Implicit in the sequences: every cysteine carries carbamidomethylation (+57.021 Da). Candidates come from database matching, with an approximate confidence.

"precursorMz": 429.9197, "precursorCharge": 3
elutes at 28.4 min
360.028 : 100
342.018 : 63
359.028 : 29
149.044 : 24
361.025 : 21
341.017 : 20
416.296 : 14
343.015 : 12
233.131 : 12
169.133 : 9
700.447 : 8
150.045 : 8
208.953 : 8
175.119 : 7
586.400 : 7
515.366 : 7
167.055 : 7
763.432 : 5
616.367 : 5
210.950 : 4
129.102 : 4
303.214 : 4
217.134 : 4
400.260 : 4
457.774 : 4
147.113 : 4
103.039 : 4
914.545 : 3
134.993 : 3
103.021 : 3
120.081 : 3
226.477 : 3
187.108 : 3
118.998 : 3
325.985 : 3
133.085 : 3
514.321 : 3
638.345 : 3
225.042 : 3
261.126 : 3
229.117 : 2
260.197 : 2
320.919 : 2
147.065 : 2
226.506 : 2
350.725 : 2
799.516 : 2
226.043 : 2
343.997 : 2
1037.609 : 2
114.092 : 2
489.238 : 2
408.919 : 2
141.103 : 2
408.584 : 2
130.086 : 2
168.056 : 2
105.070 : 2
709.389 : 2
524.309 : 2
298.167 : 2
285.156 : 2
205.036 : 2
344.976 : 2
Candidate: M[+15.9949]ILDVNAVLKR
Confidence in the match: 99%
Runners-up: none
PTMs: oxidation on M1
Molecular formula: C56H102N16O16S
Monoisotopic mass: 1286.7380 Da
Mass error: -0.6 ppm
Bond coverage: 9 of 10
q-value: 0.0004
Protein's organism: Saccharomyces cerevisiae
Measured neutral mass: 1286.737 Da
Residues the ladder does not order: M1-I2
Identified fragments: 175.119: y1; 303.214: y2; 416.296: y3; 515.366: y4; 586.400: y5; 700.447: y6; 350.725: y6++; 799.516: y7; 400.260: y7++; 914.545: y8; 457.774: y8++; 514.321: y9++; 261.126: b2; 489.238: b4; 524.309: b5-CH4SO; 709.389: b7-CH4SO; 233.131: a2

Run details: Taxon: Saccharomyces cerevisiae. The study asks which proteins partner with the F-box protein Dia2 of the SCF-Dia2 ubiquitin ligase in budding yeast, and which partners depend on the Dia2 TPR domain. Protein A-tagged Dia2 or Dia2∆TPR was immunoprecipitated from S-phase cell extracts. Controls were TAP tag alone and TAP-tagged Sld5 of the CMG helicase. Sample conditions: strain: W303 background; material: cell extract immunoprecipitate; time: mid S-phase; extract: IgG immunoprecipitation, gel lane cut into 40 slices. Peptides were produced with trypsin as the protease. The mass spectrometer was Orbitrap Exploris 480.